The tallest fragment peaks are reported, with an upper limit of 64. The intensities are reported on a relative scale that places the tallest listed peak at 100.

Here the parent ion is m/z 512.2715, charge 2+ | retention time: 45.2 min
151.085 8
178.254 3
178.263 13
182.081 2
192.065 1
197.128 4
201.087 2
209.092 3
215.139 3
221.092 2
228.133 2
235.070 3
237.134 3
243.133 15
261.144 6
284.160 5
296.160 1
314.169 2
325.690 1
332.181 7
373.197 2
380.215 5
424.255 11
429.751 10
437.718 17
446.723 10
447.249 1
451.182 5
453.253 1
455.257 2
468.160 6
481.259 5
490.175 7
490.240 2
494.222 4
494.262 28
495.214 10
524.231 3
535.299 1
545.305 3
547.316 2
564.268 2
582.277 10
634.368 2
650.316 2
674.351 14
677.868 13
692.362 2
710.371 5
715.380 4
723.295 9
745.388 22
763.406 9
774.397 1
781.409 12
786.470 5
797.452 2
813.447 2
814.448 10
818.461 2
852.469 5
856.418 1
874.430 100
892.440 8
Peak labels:
int(AE)	201.087
a2	215.139
b2	243.133
y2	261.144
b3-H2O	296.160
b3	314.169
y3	332.181
b7-H2O²⁺	373.197
b4-H2O	424.255
b8-H2O²⁺	437.718
b8²⁺	446.723
int(SYAE)	451.182
y5-H2O	564.268
y5	582.277
b6-H2O	674.351
b6	692.362
y6	710.371
b7-H2O	745.388
y7	781.409
b8-H2O	874.430
b8	892.440
Candidate: EIAKSYAEL (0.99)
Modifications: none
Precursor mass error: +0.0 ppm
From protein: Ubiquitin carboxyl-terminal hydrolase 15 (USP15, Q9Y4E8)
Position in protein: 337-345

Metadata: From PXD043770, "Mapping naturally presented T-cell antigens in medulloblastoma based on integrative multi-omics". The sample is from Homo sapiens. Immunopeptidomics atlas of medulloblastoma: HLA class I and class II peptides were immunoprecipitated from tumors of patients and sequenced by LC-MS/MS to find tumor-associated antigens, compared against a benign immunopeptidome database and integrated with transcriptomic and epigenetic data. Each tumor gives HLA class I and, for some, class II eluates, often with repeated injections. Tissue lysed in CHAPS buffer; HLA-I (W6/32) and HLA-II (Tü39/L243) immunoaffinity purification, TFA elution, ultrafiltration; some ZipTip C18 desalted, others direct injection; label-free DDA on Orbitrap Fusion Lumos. Recorded for this sample: material: brain tumor tissue; clinical group: medulloblastoma; extract: HLA class I immunoprecipitation (W6/32). Enzyme field: none; sample not digested. Measured on Orbitrap Fusion Lumos (CID).